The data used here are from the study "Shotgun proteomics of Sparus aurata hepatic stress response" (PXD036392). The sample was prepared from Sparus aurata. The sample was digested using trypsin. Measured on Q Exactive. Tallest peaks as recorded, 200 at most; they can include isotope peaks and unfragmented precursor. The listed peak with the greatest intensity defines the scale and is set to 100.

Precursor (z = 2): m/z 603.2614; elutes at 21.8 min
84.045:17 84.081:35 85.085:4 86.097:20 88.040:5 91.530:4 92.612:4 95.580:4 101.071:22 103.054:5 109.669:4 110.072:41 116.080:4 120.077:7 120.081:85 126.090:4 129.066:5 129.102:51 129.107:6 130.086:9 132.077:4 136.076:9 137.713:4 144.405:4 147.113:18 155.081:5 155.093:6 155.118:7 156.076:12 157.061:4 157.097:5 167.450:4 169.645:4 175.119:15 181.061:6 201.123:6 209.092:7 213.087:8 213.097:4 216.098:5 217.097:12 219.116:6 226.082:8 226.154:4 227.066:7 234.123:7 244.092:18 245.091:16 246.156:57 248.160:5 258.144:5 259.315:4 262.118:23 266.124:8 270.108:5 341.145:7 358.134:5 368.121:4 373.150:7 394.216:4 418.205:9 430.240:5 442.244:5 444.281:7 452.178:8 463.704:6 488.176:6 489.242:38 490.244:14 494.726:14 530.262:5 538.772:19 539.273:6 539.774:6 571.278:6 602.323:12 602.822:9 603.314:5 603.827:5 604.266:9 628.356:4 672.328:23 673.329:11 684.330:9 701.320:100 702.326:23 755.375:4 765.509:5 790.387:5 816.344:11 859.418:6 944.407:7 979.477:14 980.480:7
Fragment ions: 84.05 Q-NH3 immonium, 88.04 D immonium, 101.07 Q immonium, 120.08 F immonium, 175.12 y1, 234.12 a2, 244.09 int DAG, 245.09 b2-NH3, 246.16 y2, 262.12 b2, 341.15 int QDP, 358.13 int NQD, 373.15 b3-NH3, 418.21 y4, 463.70 y9-H2O++, 488.18 b4-NH3, 489.24 y5, 490.24 y5 13C, 701.32 y7, 702.33 y7 13C, 816.34 y8, 944.41 y9
Candidate peptides:
1. FNQDPDAGDAR (0.99)
Elemental formula: C49H72N16O20
Precursor error: -2.2 ppm
Explained intensity: 45%
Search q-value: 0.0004
From protein: Arginyl-tRNA--protein transferase 1 (ATE1, A0A671WXU5)
Species: Sparus aurata
Observed mass: 1204.508 Da
Order not shown by the fragments: F1-N2, P5-D6, G8-D9